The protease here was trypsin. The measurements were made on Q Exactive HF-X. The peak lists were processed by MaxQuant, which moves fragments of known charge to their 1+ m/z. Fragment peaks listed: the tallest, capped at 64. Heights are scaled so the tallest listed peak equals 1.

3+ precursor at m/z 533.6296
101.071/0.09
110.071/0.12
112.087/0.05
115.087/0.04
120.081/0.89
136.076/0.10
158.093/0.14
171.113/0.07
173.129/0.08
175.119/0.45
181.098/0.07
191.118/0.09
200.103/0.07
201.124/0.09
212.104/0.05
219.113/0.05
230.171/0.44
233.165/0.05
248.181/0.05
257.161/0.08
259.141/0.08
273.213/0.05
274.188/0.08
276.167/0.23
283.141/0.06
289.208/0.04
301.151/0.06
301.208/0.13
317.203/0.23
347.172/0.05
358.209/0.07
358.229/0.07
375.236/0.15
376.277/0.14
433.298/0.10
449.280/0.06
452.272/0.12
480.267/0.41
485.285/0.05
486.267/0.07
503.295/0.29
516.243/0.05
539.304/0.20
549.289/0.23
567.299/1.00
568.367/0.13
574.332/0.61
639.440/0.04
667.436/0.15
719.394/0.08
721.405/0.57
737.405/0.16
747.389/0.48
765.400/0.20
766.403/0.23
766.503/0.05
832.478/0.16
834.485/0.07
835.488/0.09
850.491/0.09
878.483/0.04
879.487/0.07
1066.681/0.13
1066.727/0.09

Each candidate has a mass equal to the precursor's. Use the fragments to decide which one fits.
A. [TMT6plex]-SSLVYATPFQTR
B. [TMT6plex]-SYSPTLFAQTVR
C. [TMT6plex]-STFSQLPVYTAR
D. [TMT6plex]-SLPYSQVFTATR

B fits best. Looking at matched b and y ions, we get 4 for A, 12 for B, 2 for C and 3 for D.

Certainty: 99%
Marked peaks:
- imm. Q, 101.071
- imm. R-NH3, 112.087
- imm. F, 120.081
- imm. Y, 136.076
- y1-NH3, 158.093
- internal TV-CO, 173.129
- y1, 175.119
- internal FA-CO, 191.118
- internal AQ, 200.103
- internal TV, 201.124
- internal FA, 219.113
- cleaved tag, 230.171
- y2-NH3, 257.161
- y2, 274.188
- internal AQT-H2O, 283.141
- a1, 289.208
- internal AQT, 301.151
- b1, 317.203
- internal FAQ, 347.172
- y3-NH3, 358.209
- y3, 375.236
- a2, 452.272
- b2, 480.267
- y4-H2O, 485.285
- y4-NH3, 486.267
- y4, 503.295
- a3, 539.304
- b3-H2O, 549.289
- b3, 567.299
- y5, 574.332
- y6, 721.405
- a5, 737.405
- b5-H2O, 747.389
- b5, 765.400
- y7, 834.485
- a6, 850.491
- b6, 878.483